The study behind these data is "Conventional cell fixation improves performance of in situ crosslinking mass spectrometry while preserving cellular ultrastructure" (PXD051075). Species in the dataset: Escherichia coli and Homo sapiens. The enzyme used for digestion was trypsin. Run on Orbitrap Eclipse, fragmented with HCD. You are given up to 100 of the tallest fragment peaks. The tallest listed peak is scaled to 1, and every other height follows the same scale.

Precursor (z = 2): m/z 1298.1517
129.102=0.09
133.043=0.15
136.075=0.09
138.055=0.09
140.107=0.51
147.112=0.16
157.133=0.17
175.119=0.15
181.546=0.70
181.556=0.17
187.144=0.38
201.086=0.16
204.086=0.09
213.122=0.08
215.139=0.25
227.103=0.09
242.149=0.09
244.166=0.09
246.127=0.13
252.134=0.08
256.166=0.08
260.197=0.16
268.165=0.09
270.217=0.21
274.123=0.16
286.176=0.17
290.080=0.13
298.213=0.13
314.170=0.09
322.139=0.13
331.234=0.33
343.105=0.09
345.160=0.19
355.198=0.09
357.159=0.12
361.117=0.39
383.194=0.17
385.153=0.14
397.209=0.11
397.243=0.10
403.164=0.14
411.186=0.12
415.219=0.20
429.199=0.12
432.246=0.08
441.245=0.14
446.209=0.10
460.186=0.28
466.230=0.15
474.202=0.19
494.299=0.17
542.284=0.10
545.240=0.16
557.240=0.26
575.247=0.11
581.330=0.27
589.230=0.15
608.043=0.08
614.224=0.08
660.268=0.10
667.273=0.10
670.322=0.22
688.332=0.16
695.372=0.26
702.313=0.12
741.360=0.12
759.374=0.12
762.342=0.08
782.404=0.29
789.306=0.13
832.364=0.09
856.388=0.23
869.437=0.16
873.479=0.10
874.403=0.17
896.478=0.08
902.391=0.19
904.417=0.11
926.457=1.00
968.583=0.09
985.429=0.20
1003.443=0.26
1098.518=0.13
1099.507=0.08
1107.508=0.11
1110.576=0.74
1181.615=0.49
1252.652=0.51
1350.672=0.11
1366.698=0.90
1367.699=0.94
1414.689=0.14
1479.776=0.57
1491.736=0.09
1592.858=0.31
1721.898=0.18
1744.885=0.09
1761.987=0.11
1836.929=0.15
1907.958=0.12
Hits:
1) TIAEC[+57.0215]LADELINAAK[+56.0262]GSSNSYAIK (confidence 0.90)
Modifications: carbamidomethylation on C5 and propionylation on K15; Share of listed intensity explained: 71%; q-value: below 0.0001; From protein: Small ribosomal subunit protein uS7 (RPS5, P46782); Protein positions: 168-191; Protein's organism: Homo sapiens
Fragment annotation: 926.457: y9, 1367.699: y13 M+1, 1366.698: y13, 1110.576: y10, 1479.776: y14, 1252.652: y12, 1181.615: y11, 361.117: internal AEC[+57.0215], 187.144: a2, 331.234: y3, 1592.858: y15, 782.404: y7, 460.186: internal C[+57.0215]LAD, 581.330: y5, 557.240: b5-H2O, 1003.443: b9, 695.372: y6, 215.139: b2, 856.388: b8-H2O, 670.322: b6-H2O, 985.429: b9-H2O, 415.219: b4, 474.202: internal IAEC[+57.0215], 345.160: internal C[+57.0215]LA, 1721.898: y16, 286.176: b3, 494.299: y4, 874.403: b8, 147.112: y1, 869.437: y8, 201.086: internal AE, 260.197: y2, 274.123: internal C[+57.0215]L, 688.332: b6, 1836.929: y17, 133.043: Imm-C(cam), 441.245: internal NAAK[+56.0262], 403.164: internal EC[+57.0215]L, 1414.689: b13, 385.153: internal EC[+57.0215]L-H2O, 1098.518: b10-H2O, 322.139: internal SYA, 246.127: internal C[+57.0215]L-CO, 290.080: internal EC[+57.0215], 759.374: b7, 741.360: b7-H2O, 1907.958: y18, 429.199: internal LADE, 397.209: b4-H2O, 575.247: b5, 129.102: y1-H2O, 343.105: internal AEC[+57.0215]-H2O, 136.075: Imm-Y, 242.149: internal K[+56.0262]G, 314.170: internal IAE, 268.165: b3-H2O, 256.166: internal AK[+56.0262]